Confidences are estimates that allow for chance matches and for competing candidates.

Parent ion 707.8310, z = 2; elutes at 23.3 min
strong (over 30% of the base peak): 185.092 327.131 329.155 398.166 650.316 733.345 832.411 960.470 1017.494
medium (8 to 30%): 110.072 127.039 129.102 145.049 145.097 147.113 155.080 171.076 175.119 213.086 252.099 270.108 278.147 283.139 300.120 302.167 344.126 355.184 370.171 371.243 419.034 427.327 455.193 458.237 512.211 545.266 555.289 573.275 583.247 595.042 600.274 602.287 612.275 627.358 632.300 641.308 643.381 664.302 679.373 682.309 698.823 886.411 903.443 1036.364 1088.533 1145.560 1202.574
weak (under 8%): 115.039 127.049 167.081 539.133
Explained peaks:
m/z 147.113: y1
m/z 458.237: y4
m/z 545.266: y5
m/z 632.300: y6
m/z 733.345: y7
m/z 832.411: y8
m/z 903.443: y9
m/z 960.470: y10
m/z 1017.494: y11
m/z 1088.533: y12
m/z 1145.560: y13
m/z 573.275: y13²⁺
m/z 1202.574: y14
m/z 650.316: y15²⁺
m/z 213.086: b2
m/z 270.108: b3
m/z 327.131: b4
m/z 398.166: b5
m/z 455.193: b6
m/z 512.211: b7
m/z 583.247: b8
m/z 682.309: b9
m/z 129.102: y1-H2O
m/z 641.308: y15-H2O²⁺
m/z 252.099: b3-H2O
m/z 664.302: b9-H2O
m/z 185.092: a2
m/z 370.171: a5
m/z 698.823: prec-H2O²⁺
m/z 155.080: internal PG
m/z 283.139: internal PGGA
m/z 110.072: immonium H
Candidates:
- DPGGAGGAVTSSSHSK: confident, 99%
Mods: none
Molecular formula: C56H91N19O24
Explained intensity: 70%
Bonds covered: 13 of 15
From protein: Protein FAM83H (Fam83h, Q148V8)
Observed mass: 1413.647 Da

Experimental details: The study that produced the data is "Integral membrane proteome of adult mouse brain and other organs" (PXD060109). Sample organism: Mus musculus. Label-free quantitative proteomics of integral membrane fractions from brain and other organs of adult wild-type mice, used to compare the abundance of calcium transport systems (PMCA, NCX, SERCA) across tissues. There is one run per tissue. Sample conditions: genotype: wild type; material: bladder; extract: integral membrane fraction (carbonate-extracted); time: adult. Proteolytic enzyme: trypsin.